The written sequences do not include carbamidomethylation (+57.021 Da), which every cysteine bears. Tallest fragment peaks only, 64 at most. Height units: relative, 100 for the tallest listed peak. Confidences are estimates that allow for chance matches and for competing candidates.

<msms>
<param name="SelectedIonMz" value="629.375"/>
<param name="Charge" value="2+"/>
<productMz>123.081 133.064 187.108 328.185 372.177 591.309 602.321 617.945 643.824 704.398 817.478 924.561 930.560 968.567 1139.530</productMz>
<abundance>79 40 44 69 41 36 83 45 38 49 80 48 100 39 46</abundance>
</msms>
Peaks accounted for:
704.398	y7
817.478	y8 +L
930.560	y9 +L
328.185	b3 +LVD
Interpretation: LVDLLSAIASQK [good]
Modified residues: none
Matched intensity: 36%
Bonds covered: 3 of 11
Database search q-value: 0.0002
Protein's organism: Flavobacterium johnsoniae
Neutral mass: 1256.735 Da

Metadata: Organism: Flavobacterium johnsoniae. Recorded for this sample: strain: CJ1827 (streptomycin-resistant derivative of ATCC 17061); material: cell lysate; medium: Casitone Yeast Extract (CYE); extract: anti-GFP co-immunoprecipitation after DSSO cross-linking. Proteins were subjected to digestion with trypsin. Acquisition was done on Q Exactive Plus. The software merged each recognised isotope cluster into one peak at charge 1.